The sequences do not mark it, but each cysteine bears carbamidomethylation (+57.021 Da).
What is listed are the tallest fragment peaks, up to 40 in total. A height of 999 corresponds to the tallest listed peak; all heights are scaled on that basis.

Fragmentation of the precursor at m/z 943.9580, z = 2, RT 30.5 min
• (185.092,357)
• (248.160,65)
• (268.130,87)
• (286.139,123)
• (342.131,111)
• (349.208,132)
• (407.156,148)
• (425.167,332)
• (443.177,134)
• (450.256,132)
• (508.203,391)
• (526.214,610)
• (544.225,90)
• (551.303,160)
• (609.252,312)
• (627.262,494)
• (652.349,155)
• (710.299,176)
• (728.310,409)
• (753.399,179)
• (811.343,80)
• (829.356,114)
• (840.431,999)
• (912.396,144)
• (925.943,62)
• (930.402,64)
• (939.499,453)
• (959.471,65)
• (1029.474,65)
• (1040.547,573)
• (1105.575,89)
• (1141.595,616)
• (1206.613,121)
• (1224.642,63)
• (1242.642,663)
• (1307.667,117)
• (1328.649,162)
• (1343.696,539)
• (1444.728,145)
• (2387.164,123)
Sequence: [-17.0265]-QETTTTTTTVSTTTTTTK, 99%
PTMs: cyclisation to pyroglutamate on the N-terminus
Share of listed intensity explained: 74%
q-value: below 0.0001
Protein match: Uncharacterized protein (SMACR_01844, A0A8S9A3L2)
Position in protein: 534-551
Neutral mass: 1885.901 Da
Order not shown by the fragments: Q1-T3, T17-K18
Peak annotations:
• (185.092,357) ?
• (248.160,65) y2
• (268.130,87) ?
• (286.139,123) ?
• (342.131,111) b3
• (349.208,132) y3
• (407.156,148) ?
• (425.167,332) b4-H2O
• (443.177,134) b4
• (450.256,132) y4
• (508.203,391) ?
• (526.214,610) b5-H2O
• (544.225,90) b5
• (551.303,160) y5
• (609.252,312) ?
• (627.262,494) b6-H2O
• (652.349,155) y6
• (710.299,176) ?
• (728.310,409) b7-H2O
• (753.399,179) y7
• (811.343,80) ?
• (829.356,114) b8-H2O
• (840.431,999) y8
• (912.396,144) ?
• (925.943,62) ?
• (930.402,64) b9-H2O
• (939.499,453) y9
• (959.471,65) ?
• (1029.474,65) b10-H2O
• (1040.547,573) y10
• (1105.575,89) ?
• (1141.595,616) y11
• (1206.613,121) ?
• (1224.642,63) y12-H2O
• (1242.642,663) y12
• (1307.667,117) ?
• (1328.649,162) ?
• (1343.696,539) y13
• (1444.728,145) y14
• (2387.164,123) ?

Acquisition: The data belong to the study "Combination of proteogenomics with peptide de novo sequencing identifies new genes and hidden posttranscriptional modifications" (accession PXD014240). The analysed material came from Sordaria macrospora. Conditions of this sample: strain: R19027 (wild type); genotype: wild type; genome: PRJNA391581; material: mycelium; time: 7 days; medium: BMM liquid medium; method: trypsin digestion, pH 8. Proteolysis was carried out with trypsin.